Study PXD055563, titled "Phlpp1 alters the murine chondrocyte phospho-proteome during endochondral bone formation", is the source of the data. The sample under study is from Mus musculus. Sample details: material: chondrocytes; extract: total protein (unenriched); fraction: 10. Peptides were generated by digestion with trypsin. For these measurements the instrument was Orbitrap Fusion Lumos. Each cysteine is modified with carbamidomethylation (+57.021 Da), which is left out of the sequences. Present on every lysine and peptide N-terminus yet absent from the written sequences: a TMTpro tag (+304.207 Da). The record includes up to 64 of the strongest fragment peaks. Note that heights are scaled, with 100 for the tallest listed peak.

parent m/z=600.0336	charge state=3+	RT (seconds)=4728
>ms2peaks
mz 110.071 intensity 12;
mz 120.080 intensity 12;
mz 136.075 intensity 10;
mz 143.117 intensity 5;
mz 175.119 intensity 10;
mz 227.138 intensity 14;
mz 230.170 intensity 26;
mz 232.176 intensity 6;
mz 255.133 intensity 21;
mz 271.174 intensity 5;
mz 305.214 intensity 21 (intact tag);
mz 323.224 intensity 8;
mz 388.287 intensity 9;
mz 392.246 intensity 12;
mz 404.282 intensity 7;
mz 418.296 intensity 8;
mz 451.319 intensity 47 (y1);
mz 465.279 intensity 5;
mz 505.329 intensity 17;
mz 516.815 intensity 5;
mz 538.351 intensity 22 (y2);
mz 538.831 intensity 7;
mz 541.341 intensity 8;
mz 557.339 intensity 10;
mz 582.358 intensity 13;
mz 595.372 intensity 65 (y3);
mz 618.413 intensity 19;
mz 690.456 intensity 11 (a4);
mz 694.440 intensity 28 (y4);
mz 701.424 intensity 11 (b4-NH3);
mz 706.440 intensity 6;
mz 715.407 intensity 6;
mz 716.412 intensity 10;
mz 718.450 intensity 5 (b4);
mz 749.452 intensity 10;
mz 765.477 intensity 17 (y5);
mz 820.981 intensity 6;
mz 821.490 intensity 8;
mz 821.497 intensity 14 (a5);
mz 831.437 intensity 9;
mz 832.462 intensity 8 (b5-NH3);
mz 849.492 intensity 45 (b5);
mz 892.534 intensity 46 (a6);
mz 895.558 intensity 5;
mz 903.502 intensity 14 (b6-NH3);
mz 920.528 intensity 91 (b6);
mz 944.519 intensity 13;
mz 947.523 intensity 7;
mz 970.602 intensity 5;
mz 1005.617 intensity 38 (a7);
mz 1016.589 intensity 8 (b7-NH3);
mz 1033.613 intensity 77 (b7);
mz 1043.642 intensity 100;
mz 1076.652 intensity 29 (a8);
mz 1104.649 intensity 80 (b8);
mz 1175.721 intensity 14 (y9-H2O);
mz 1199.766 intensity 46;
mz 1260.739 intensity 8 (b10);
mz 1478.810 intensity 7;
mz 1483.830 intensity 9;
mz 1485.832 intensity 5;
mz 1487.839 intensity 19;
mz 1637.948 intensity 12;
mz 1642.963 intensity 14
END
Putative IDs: {"RGSIMALAVGSK": 0.99}
Mods: only the fixed ones | Calculated monoisotopic mass: 1797.0792 Da | Error: -0.1 ppm | Bonds covered: 8 of 11 | Protein: Collagen alpha-3(VI) chain (Col6a3, E9PWQ3) | Observed mass: 1797.079 Da | Stretches of unproven order: R1-I4